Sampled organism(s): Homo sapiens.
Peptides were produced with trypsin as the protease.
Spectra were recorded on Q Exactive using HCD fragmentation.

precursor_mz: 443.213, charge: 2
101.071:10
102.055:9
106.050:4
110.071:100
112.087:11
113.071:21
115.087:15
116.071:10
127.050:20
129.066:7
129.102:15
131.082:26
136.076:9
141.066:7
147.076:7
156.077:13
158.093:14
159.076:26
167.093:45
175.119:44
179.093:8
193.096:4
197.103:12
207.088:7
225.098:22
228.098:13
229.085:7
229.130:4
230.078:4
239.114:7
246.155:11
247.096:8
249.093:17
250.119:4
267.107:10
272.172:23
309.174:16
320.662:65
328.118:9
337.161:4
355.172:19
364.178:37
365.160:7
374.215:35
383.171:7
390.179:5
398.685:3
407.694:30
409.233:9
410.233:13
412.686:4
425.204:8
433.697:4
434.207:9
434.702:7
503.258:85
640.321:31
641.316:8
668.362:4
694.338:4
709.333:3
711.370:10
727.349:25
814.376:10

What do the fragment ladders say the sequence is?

Neutral mass 884.411 Da (precursor m/z 443.213, 2+).

y series from the C-terminal end, starting value H2O + H+ (19.018):
y1 175.119: +156.101 = R
y2 246.155: +71.036 = A
y3 374.215: +128.060 = Q
y4 503.258: +129.043 = E
y5 640.321: +137.063 = H
y6 727.349: +87.028 = S
y7 814.376: +87.027 = S
The whole peptide (MH+) lies 71.04 above the last y ion, matching A

b series, N-terminal residue first, counted from a proton (1.007):
b2 159.076: +158.069 = possibly A + S, or G + T (order not shown)
b4 383.171: +224.095 = possibly H + S (order not shown)

We match the spectrum to ASSHEQAR, calculated mass 884.410 Da.

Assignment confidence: 0.99
Fragment ions:
101.07 → immonium Q
102.06 → immonium E
110.07 → immonium H
112.09 → immonium R-NH3
131.08 → a2
141.07 → b2-H2O
158.09 → y1-NH3
159.08 → b2
175.12 → y1
197.10 → internal SH-CO
207.09 → internal SH-H2O
225.10 → internal SH
228.10 → b3-H2O
229.13 → y2-NH3
239.11 → internal HE-CO
246.16 → y2
267.11 → internal HE
320.66 → y5²⁺
355.17 → y6-H2O²⁺
364.18 → y6²⁺
365.16 → b4-H2O
374.22 → y3
383.17 → b4
398.69 → y7-H2O²⁺
407.69 → y7²⁺
434.21 → p-H2O²⁺
434.70 → p-NH3²⁺
503.26 → y4
640.32 → y5
709.33 → y6-H2O
727.35 → y6
814.38 → y7